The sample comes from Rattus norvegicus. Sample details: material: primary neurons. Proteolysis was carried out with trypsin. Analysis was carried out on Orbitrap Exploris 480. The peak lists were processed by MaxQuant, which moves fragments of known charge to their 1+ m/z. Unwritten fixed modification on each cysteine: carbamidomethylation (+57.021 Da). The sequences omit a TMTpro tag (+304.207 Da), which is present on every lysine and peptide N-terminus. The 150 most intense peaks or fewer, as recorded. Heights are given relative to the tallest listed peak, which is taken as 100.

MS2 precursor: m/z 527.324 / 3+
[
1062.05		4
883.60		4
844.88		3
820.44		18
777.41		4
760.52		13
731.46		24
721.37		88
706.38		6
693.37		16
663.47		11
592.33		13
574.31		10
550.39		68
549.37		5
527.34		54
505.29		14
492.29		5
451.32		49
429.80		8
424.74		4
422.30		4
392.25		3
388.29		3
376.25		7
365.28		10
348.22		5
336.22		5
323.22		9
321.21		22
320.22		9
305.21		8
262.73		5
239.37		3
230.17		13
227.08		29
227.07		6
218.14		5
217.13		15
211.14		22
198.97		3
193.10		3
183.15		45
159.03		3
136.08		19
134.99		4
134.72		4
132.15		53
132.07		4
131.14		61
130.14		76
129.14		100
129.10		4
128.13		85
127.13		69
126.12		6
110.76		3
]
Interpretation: AESEVPIVK (99%)
PTMs: only the fixed ones; Elemental formula: C59[13C]14H124N12[15N]4O21; Calculated monoisotopic mass: 1578.9478 Da; Bond coverage: 8 of 8; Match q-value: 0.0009; Protein match: Centrosomal protein 170 (Cep170, A0A0G2K315); Protein positions: 1521-1529; Measured neutral mass: 1578.950 Da; Residues the ladder does not order: none
Annotation: 126.12 [tag reporter], 127.13 [tag reporter], 128.13 [tag reporter], 129.14 [tag reporter], 130.14 [tag reporter], 131.14 [tag reporter], 132.15 [tag reporter], 183.15 [internal PI-28], 211.14 [internal PI], 305.21 [whole tag], 376.25 [b1], 451.32 [y1], 505.29 [b2], 550.39 [y2], 574.31 [b3-18], 592.33 [b3], 663.47 [y3], 693.37 [a4], 721.37 [b4], 760.52 [y4], 820.44 [b5]